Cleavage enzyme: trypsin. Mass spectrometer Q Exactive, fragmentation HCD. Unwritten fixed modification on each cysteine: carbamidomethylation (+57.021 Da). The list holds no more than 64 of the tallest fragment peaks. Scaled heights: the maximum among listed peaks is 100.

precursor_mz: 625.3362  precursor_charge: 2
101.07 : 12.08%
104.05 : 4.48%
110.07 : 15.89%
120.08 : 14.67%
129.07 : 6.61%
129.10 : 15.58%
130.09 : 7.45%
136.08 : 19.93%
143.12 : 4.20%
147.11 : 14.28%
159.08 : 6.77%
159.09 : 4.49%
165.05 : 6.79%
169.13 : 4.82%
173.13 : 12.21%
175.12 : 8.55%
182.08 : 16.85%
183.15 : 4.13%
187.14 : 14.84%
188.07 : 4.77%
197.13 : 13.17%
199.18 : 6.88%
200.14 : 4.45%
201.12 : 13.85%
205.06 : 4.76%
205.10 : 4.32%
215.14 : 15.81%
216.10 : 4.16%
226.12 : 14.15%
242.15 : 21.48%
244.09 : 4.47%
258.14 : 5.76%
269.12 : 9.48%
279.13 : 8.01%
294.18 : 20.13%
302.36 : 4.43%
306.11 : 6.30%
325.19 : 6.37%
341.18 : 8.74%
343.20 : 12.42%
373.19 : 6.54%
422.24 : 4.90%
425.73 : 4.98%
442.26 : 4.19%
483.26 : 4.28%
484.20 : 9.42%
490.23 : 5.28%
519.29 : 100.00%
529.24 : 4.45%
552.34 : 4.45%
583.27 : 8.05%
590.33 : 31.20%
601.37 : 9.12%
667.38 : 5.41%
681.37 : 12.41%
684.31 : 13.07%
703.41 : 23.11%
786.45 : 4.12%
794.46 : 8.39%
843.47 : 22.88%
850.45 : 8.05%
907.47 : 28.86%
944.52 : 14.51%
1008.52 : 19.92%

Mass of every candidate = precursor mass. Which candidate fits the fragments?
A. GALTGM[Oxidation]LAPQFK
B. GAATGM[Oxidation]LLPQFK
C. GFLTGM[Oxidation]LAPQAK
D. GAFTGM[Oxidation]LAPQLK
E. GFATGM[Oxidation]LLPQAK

Which one? A, GALTGM[Oxidation]LAPQFK.

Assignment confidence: firm, 99%
Marked peaks: {"y1": 147.11, "y2": 294.18, "y3": 422.24, "y4": 519.29, "y5": 590.33, "y6": 703.41, "y7": 850.45, "y7(2+)": 425.73, "y8": 907.47, "y9": 1008.52, "b2": 129.07, "b3": 242.15, "b4": 343.20, "y1-H2O": 129.10, "y1-NH3": 130.09, "y7-CH4SO": 786.45, "y8-CH4SO": 843.47, "y9-CH4SO": 944.52, "b4-H2O": 325.19, "b6-CH4SO": 483.26, "b6-H2O": 529.24, "b8-CH4SO": 667.38, "a2": 101.07, "TG internal": 159.08, "LT-CO internal": 187.14, "LT-H2O internal": 197.13, "GM[Oxidation] internal": 205.06, "LT internal": 215.14, "PQ internal": 226.12, "TGM[Oxidation] internal": 306.11, "PQF internal": 373.19, "imm. M": 104.05, "imm. F": 120.08}